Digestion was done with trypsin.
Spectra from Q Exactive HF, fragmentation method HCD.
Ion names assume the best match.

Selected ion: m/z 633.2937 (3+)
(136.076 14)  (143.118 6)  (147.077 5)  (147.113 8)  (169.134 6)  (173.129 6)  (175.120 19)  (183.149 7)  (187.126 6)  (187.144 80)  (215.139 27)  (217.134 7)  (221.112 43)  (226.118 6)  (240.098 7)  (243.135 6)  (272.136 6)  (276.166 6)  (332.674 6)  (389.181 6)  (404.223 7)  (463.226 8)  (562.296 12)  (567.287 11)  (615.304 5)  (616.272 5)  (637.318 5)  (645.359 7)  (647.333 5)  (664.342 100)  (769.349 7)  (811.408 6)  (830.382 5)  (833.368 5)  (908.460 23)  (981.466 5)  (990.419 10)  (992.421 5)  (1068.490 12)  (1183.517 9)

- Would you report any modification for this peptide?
  Yes. What should be reported: carbamidomethylation on C8.

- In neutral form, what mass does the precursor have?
  Multiplying (m/z − 1.00728) by 3 gives a neutral mass of 1896.859 Da.

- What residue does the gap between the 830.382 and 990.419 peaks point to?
  The residue mass of cysteine (C) with carbamidomethylation is 160.031, which matches the gap of 160.037.

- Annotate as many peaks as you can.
  175.120 y1 +R, 276.166 y2 +T, 404.223 y3 +Q, 567.287 y4 +Y, 664.342 y5 +P, 332.674 y5++, 811.408 y6 +F, 908.460 y7 +P, 1068.490 y8 +C[Carbamidomethyl], 1183.517 y9 +D, 215.139 b2 +TL, 830.382 b7, 990.419 b8 +C[Carbamidomethyl], 833.368 y13-H2O++, 187.144 a2, 243.135 int. LE, 389.181 int. PYQ, 136.076 Imm-Y

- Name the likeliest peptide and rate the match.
  - TLEQDKDC[Carbamidomethyl]PFPYQTR - probable, 90%

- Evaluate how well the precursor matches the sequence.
  A theoretical m/z of 633.2965 puts the error at -4.4 ppm.

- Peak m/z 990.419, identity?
  Assignment for m/z 990.419: b8, i.e. the first 8 residues (TLEQDKDC), charge 1+.